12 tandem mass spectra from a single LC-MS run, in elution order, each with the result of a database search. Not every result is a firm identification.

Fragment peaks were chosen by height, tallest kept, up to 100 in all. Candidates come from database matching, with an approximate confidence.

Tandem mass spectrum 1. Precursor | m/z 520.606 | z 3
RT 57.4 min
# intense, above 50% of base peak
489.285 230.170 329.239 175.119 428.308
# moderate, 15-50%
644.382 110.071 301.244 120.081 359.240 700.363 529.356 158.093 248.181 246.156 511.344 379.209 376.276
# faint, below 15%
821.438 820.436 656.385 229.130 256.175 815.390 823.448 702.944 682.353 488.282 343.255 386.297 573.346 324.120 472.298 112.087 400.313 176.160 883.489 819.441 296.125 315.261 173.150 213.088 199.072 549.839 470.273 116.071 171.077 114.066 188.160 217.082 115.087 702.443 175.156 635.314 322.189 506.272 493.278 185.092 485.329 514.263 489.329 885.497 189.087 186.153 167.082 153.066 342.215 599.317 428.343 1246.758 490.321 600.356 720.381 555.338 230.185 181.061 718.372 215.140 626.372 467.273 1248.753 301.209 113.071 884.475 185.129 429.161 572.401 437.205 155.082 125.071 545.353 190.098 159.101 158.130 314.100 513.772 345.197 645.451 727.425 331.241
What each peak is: none
Sequence: unidentified
Neutral mass: 1558.796 Da

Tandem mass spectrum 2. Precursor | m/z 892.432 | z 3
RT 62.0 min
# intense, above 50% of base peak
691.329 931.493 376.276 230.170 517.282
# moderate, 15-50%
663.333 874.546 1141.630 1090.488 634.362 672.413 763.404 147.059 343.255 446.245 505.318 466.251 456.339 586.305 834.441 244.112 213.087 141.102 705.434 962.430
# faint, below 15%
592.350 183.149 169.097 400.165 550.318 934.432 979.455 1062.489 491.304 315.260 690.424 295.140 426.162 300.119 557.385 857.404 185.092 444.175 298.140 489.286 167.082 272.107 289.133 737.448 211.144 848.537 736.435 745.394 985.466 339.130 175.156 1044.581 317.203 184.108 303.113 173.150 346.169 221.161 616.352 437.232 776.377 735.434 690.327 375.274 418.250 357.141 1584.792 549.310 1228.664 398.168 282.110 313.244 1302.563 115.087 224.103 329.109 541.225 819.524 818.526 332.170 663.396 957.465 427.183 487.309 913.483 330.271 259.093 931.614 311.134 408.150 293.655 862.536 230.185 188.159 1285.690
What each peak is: 376.276 [y(1)+], 505.318 [y(2)+], 634.362 [y(3)+], 763.404 [y(4)+], 834.441 [y(5)+], 931.493 [y(6)+], 466.251 [y(6)++], 1044.581 [y(7)+], 1141.630 [y(8)+], 1228.664 [y(9)+], 1285.690 [y(10)+], 1584.792 [y(13)+], 317.203 [b(1)+], 446.245 [b(2)+], 517.282 [b(3)+], 691.329 [b(4)+], 962.430 [b(6)+], 1090.488 [b(7)+], 1302.563 [b(9)+], 487.309 [y(2)-H2O+], 616.352 [y(3)-H2O+], 745.394 [y(4)-H2O+], 913.483 [y(6)-H2O+], 418.250 [a(2)+], 489.286 [a(3)+], 663.333 [a(4)+], 934.432 [a(6)+], 1062.489 [a(7)+], 141.102 [PA-CO internal], 167.082 [SP-H2O internal], 169.097 [PA internal], 183.149 [PL-CO internal], 185.092 [SP internal], 211.144 [PL internal], 213.087 [PD internal], 244.112 [C[+71.0371]P-CO internal], 259.093 [EE internal], 272.107 [C[+71.0371]P internal], 282.110 [PDS-H2O internal], 298.140 [PAE internal], 300.119 [PDS internal], 303.113 [C[+71.0371]Q internal], 357.141 [PDSG internal], 400.165 [PC[+71.0371]Q internal], 427.183 [PAEE internal], 444.175 [PDSGS internal], 541.225 [PDSGSP internal], 230.170 [cleaved tag]
Sequence: [+229.1629]-SEAC[+71.0371]PC[+71.0371]QPDSGSPLPAEEEK[+229.1629] isolated at M+1, probability 90%
Neutral mass: 2674.274 Da (M+1 peak)

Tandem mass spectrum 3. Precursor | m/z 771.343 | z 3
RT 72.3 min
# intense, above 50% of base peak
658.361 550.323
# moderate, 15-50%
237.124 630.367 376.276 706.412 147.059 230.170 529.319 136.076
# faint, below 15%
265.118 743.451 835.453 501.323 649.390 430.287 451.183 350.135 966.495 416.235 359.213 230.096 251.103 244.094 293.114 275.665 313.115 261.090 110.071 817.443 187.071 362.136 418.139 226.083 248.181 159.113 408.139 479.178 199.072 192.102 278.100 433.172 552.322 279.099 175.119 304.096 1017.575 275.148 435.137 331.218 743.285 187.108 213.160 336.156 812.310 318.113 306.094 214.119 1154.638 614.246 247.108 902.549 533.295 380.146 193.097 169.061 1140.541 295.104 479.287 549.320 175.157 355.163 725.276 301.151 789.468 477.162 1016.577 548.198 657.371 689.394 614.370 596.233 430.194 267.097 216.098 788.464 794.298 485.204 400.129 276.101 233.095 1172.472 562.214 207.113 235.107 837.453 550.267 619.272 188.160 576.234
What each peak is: 376.276 [y(1)+], 550.323 [y(2)+], 275.665 [y(2)++], 649.390 [y(3)+], 706.412 [y(4)+], 835.453 [y(5)+], 966.495 [y(6)+], 1140.541 [y(7)+], 265.118 [b(2)+], 336.156 [b(3)+], 451.183 [b(4)+], 614.246 [b(5)+], 743.285 [b(6)+], 1172.472 [b(10)+], 533.295 [y(2)-NH3+], 817.443 [y(5)-H2O+], 247.108 [b(2)-H2O+], 433.172 [b(4)-H2O+], 596.233 [b(5)-H2O+], 725.276 [b(6)-H2O+], 812.310 [b(7)-H2O+], 237.124 [a(2)+], 301.151 [SVN internal], 318.113 [MEG internal], 350.135 [YAD internal], 362.136 [YES-H2O internal], 380.146 [YES internal], 400.129 [NEC[+71.0371]-H2O internal], 408.139 [DYE internal], 418.139 [NEC[+71.0371] internal], 430.194 [ESVN internal], 435.137 [EC[+71.0371]M internal], 479.178 [ADYE internal], 136.076 [imm Y], 230.170 [cleaved tag]
Sequence: TYADYESVNEC[+71.0371]MEGVC[+71.0371]K[+229.1629], probability 90%
Neutral mass: 2311.007 Da

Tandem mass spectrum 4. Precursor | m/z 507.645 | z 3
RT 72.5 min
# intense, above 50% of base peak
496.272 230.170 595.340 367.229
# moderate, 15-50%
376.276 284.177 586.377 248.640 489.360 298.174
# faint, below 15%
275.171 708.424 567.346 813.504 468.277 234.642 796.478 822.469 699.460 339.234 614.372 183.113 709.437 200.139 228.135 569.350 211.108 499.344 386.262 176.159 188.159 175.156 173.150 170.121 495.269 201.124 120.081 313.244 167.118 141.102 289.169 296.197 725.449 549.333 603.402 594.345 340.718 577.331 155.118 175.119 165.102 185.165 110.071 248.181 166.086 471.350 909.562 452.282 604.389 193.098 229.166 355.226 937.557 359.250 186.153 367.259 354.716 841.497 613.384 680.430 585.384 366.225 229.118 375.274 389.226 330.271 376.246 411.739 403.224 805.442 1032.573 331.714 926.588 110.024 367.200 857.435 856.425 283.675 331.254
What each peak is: 376.276 [y(1)+], 489.360 [y(2)+], 586.377 [y(3)+], 699.460 [y(4)+], 813.504 [y(5)+], 926.588 [y(6)+], 367.229 [b(1)+], 496.272 [b(2)+], 248.640 [b(2)++], 595.340 [b(3)+], 298.174 [b(3)++], 708.424 [b(4)+], 354.716 [b(4)++], 822.469 [b(5)+], 411.739 [b(5)++], 468.277 [b(6)++], 1032.573 [b(7)+], 359.250 [y(1)-NH3+], 471.350 [y(2)-H2O+], 569.350 [y(3)-NH3+], 796.478 [y(5)-NH3+], 909.562 [y(6)-NH3+], 577.331 [b(3)-H2O+], 289.169 [b(3)-H2O++], 805.442 [b(5)-NH3+], 403.224 [b(5)-NH3++], 339.234 [a(1)+], 567.346 [a(3)+], 680.430 [a(4)+], 183.113 [IN(-17.03)-CO internal], 200.139 [IN-CO internal], 201.124 [EV-CO internal], 211.108 [IN(-17.03) internal], 228.135 [IN internal], 229.118 [EV internal], 110.071 [imm H], 230.170 [cleaved tag]
Sequence: (+229.16)-HEVININ(-17.03)LK(+229.16), probability 75%; alternatively none of these, probability 25%
Neutral mass: 1519.913 Da

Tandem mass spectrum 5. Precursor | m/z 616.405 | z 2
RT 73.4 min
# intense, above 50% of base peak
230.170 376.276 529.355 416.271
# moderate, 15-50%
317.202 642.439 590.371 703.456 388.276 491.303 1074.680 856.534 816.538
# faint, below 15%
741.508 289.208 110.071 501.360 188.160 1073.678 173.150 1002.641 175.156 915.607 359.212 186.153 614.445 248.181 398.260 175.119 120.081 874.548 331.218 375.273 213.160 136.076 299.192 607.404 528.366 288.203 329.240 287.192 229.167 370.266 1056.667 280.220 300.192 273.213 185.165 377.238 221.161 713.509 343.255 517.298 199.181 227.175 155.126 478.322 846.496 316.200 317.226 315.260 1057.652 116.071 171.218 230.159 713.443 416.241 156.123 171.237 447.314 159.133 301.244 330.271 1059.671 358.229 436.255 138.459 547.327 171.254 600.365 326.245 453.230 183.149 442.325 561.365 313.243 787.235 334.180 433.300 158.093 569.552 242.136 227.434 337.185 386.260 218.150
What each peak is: 376.276 [y(1)+], 491.303 [y(2)+], 590.371 [y(3)+], 703.456 [y(4)+], 816.538 [y(5)+], 915.607 [y(6)+], 317.202 [b(1)+], 416.271 [b(2)+], 529.355 [b(3)+], 642.439 [b(4)+], 741.508 [b(5)+], 856.534 [b(6)+], 398.260 [b(2)-H2O+], 289.208 [a(1)+], 388.276 [a(2)+], 501.360 [a(3)+], 614.445 [a(4)+], 713.509 [a(5)+], 607.404 [p-H2O++], 185.165 [VI-CO internal], 199.181 [II-CO internal], 213.160 [VI internal], 227.175 [II internal], 326.245 [VII internal], 230.170 [cleaved tag]
Sequence: (+229.16)-SVIIVDK(+229.16), probability 99%
Modifications: a TMT 6/10/11-plex tag on the N-terminus and a TMT 6/10/11-plex tag on K7 | Neutral mass: 1230.795 Da | Termini: one end was not made by the enzyme

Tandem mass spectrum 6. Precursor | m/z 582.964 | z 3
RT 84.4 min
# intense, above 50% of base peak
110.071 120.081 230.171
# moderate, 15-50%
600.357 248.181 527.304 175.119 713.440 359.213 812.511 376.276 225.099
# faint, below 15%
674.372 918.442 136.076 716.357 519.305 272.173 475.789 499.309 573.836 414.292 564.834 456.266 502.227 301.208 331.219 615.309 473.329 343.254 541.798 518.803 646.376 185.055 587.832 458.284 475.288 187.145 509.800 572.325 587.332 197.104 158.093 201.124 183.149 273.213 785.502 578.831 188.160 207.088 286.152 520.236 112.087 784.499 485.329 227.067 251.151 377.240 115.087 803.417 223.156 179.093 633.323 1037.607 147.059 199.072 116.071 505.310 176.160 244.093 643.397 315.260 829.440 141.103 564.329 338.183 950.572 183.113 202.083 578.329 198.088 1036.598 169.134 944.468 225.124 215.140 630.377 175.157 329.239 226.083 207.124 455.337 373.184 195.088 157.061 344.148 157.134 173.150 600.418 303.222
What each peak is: none
Sequence: no confident match
Neutral mass: 1745.870 Da

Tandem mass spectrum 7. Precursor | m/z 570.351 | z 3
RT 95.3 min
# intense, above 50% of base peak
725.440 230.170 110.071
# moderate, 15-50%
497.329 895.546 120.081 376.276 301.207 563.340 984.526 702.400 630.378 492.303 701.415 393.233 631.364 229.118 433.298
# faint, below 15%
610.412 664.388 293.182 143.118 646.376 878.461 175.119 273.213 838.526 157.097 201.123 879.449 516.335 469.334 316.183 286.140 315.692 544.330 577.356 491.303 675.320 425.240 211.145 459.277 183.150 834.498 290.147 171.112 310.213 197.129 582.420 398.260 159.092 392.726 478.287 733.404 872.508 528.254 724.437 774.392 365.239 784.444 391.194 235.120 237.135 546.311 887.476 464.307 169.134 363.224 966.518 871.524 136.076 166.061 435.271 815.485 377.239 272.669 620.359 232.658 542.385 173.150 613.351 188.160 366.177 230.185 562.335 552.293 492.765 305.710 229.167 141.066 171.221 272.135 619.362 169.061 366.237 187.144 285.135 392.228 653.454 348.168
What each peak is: 376.276 [y(1)+], 433.298 [y(2)+], 516.335 [y(3)+], 630.378 [y(4)+], 315.692 [y(4)++], 701.415 [y(5)+], 871.524 [y(7)+], 301.207 [b(1)+], 398.260 [b(2)+], 497.329 [b(3)+], 610.412 [b(4)+], 725.440 [b(5)+], 838.526 [b(6)+], 895.546 [b(7)+], 613.351 [y(4)-NH3+], 273.213 [a(1)+], 469.334 [a(3)+], 582.420 [a(4)+], 286.140 [DIG internal], 310.213 [PVI internal], 425.240 [PVID internal], 230.170 [cleaved tag]
Sequence: (+229.16)-APVIDIGIANT(-18.01)GK(+229.16), probability 90%
Modifications: a TMT 6/10/11-plex tag on the N-terminus, dehydration on T11 and a TMT 6/10/11-plex tag on K13 | Neutral mass: 1708.031 Da

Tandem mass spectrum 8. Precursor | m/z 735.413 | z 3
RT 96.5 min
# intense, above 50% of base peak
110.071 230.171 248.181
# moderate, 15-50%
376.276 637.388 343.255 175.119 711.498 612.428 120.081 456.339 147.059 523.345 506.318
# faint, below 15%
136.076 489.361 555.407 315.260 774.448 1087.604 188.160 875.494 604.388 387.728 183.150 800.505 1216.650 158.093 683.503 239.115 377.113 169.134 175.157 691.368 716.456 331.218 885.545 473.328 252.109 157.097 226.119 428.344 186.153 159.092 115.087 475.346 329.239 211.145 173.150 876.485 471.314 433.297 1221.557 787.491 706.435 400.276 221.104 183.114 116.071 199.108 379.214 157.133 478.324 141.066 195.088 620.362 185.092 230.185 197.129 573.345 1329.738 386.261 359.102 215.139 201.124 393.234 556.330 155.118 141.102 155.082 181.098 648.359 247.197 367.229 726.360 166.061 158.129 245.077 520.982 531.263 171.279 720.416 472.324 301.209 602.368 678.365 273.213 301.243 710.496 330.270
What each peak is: 376.276 [y(1)+], 523.345 [y(2)+], 637.388 [y(3)+], 774.448 [y(4)+], 387.728 [y(4)++], 875.494 [y(5)+], 343.255 [b(1)+], 456.339 [b(2)+], 555.407 [b(3)+], 612.428 [b(4)+], 711.498 [b(5)+], 885.545 [b(6)+], 1087.604 [b(8)+], 1216.650 [b(9)+], 1329.738 [b(10)+], 506.318 [y(2)-NH3+], 620.362 [y(3)-NH3+], 379.214 [y(4)-NH3++], 315.260 [a(1)+], 428.344 [a(2)+], 683.503 [a(5)+], 157.097 [VG internal], 197.129 [LT-H2O internal], 215.139 [LT internal], 221.104 [TH-H2O internal], 239.115 [TH internal], 245.077 [DE internal], 252.109 [HN internal], 359.102 [C[+71.0371]SD-H2O internal], 377.113 [C[+71.0371]SD internal], 110.071 [imm H], 120.081 [imm F], 230.171 [cleaved tag]
Sequence: [+229.1629]-LIVGVC[+71.0371]SDELTHNFK[+229.1629], probability 90%
Neutral mass: 2203.217 Da

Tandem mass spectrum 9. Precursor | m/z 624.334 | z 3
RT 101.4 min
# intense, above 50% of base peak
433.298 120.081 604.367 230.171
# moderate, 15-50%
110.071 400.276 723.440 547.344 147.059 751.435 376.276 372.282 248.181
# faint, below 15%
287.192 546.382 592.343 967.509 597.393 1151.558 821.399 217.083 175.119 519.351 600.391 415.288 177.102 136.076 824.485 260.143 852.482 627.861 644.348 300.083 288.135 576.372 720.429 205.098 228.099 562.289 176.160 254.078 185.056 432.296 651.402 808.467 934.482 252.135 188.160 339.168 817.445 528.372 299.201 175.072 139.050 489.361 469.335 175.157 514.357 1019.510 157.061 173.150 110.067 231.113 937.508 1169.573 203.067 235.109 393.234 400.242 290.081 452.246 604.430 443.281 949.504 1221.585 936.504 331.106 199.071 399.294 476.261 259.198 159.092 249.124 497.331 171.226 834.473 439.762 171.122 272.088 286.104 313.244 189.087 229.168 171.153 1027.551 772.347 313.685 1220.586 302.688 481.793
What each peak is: 376.276 [y(1)+], 433.298 [y(2)+], 546.382 [y(3)+], 720.429 [y(4)+], 817.445 [y(5)+], 1019.510 [y(7)+], 287.192 [b(1)+], 400.276 [b(2)+], 547.344 [b(3)+], 604.367 [b(4)+], 751.435 [b(5)+], 852.482 [b(6)+], 967.509 [b(7)+], 1151.558 [b(9)+], 415.288 [y(2)-H2O+], 528.372 [y(3)-H2O+], 834.473 [b(6)-H2O+], 949.504 [b(7)-H2O+], 259.198 [a(1)+], 372.282 [a(2)+], 519.351 [a(3)+], 576.372 [a(4)+], 723.440 [a(5)+], 824.485 [a(6)+], 157.061 [SD[-18.0106]-CO internal], 175.072 [DS-CO internal], 177.102 [FG-CO internal], 185.056 [SD[-18.0106] internal], 189.087 [TD-CO internal], 199.071 [TD-H2O internal], 203.067 [DS internal], 205.098 [FG internal], 217.083 [TD internal], 231.113 [FT-H2O internal], 249.124 [FT internal], 260.143 [C[+71.0371]I-CO internal], 288.135 [C[+71.0371]I internal], 300.083 [DSD[-18.0106] internal], 120.081 [imm F], 230.171 [cleaved tag]
Sequence: [+229.1629]-GIFGFTDSD[-18.0106]C[+71.0371]IGK[+229.1629], probability 30%; alternatively [+229.1629]-GIFGFTDS[-18.0106]DC[+71.0371]IGK[+229.1629], probability 10%; alternatively none of these, probability 60%
Neutral mass: 1869.980 Da

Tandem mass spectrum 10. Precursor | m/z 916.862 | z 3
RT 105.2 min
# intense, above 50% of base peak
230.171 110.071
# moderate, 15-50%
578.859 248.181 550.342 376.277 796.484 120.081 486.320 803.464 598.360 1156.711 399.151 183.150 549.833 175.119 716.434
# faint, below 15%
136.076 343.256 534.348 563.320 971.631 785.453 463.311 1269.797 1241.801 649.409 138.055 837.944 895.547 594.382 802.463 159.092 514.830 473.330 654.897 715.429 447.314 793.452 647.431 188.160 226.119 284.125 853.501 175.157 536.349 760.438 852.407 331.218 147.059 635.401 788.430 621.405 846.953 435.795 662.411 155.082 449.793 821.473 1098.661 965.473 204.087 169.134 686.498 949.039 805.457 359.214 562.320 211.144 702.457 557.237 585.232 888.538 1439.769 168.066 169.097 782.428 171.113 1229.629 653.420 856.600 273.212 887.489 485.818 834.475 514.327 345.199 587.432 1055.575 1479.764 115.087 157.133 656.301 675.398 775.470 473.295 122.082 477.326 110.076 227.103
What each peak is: 376.277 [y(1)+], 463.311 [y(2)+], 550.342 [y(3)+], 649.409 [y(4)+], 796.484 [y(5)+], 895.547 [y(6)+], 1479.764 [y(11)+], 587.432 [b(1)+], 686.498 [b(2)+], 856.600 [b(4)+], 971.631 [b(5)+], 486.320 [b(5)++], 514.830 [b(6)++], 1156.711 [b(8)+], 578.859 [b(8)++], 1269.797 [b(9)+], 635.401 [b(9)++], 834.475 [b(13)++], 1241.801 [a(9)+], 284.125 [PGE internal], 399.151 [PGED internal], 585.232 [PGEDW internal], 120.081 [imm F], 159.092 [imm W], 230.171 [cleaved tag]
Sequence: (+229.16)-K(+229.16)VVADGAGLPGEDWVFVSSK(+229.16), probability 99%
Modifications: a TMT 6/10/11-plex tag on the N-terminus, a TMT 6/10/11-plex tag on K1 and a TMT 6/10/11-plex tag on K20 | Neutral mass: 2747.564 Da | Termini: one end was not made by the enzyme

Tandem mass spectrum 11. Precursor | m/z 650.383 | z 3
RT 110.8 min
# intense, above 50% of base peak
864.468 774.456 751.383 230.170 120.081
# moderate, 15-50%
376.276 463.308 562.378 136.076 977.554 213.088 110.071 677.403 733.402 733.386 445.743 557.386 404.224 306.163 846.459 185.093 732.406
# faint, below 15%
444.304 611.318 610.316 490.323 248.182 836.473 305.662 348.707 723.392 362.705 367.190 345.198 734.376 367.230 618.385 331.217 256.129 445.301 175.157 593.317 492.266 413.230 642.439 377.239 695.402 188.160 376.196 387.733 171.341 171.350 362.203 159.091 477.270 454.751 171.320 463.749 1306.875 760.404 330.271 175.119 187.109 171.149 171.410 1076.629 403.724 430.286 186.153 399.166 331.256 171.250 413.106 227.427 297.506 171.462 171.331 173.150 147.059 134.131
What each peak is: 376.276 [y(1)+], 463.308 [y(2)+], 562.378 [y(3)+], 677.403 [y(4)+], 774.456 [y(5)+], 387.733 [y(5)++], 345.198 [b(1)+], 492.266 [b(2)+], 593.317 [b(3)+], 751.383 [b(5)+], 864.468 [b(6)+], 977.554 [b(7)+], 1076.629 [b(8)+], 445.301 [y(2)-H2O+], 846.459 [b(6)-H2O+], 723.392 [a(5)+], 836.473 [a(6)+], 185.093 [PD-CO internal], 187.109 [VS internal], 213.088 [PD internal], 120.081 [imm F], 230.170 [cleaved tag]
Sequence: (+229.16)-DFTGTLIVVPDVSK(+229.16), probability 99%
Modifications: a TMT 6/10/11-plex tag on the N-terminus and a TMT 6/10/11-plex tag on K14 | Neutral mass: 1948.127 Da | Termini: one end was not made by the enzyme

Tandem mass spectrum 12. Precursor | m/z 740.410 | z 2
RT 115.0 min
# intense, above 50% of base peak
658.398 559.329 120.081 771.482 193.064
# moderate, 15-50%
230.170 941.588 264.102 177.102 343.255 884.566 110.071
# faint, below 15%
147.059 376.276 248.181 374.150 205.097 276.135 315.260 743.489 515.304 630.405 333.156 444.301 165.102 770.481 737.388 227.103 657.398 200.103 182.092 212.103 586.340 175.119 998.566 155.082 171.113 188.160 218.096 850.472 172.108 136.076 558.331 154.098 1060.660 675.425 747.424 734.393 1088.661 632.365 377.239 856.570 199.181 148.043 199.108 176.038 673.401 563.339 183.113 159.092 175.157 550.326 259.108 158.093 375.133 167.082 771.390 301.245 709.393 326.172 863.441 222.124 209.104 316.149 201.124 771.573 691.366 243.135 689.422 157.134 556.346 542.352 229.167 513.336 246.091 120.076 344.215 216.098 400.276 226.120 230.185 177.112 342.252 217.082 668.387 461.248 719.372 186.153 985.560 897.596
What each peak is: 193.064 [y(1)+], 264.102 [y(2)+], 343.255 [b(1)+], 444.301 [b(2)+], 559.329 [b(3)+], 658.398 [b(4)+], 771.482 [b(5)+], 884.566 [b(6)+], 941.588 [b(7)+], 1088.661 [b(8)+], 246.091 [y(2)-H2O+], 374.150 [y(3)-H2O+], 375.133 [y(3)-NH3+], 315.260 [a(1)+], 630.405 [a(4)+], 743.489 [a(5)+], 856.570 [a(6)+], 1060.660 [a(8)+], 171.113 [IG internal], 172.108 [QA-CO internal], 177.102 [GF-CO internal], 200.103 [QA internal], 205.097 [GF internal], 217.082 [TD internal], 276.135 [FQ internal], 316.149 [TDV internal], 333.156 [GFQ internal], 120.081 [imm F], 230.170 [cleaved tag]
Sequence: [+229.1629]-ITDVIIGFQAC[+71.0371], probability 90%
Neutral mass: 1478.805 Da

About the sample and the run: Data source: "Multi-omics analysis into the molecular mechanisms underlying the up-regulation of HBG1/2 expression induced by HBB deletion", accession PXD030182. Derived from Homo sapiens. Sample details: strain: HUDEP2; material: cells; mixed conditions: wild type and HBB knockout. The proteins had been digested by trypsin. Setup: LTQ Orbitrap, HCD.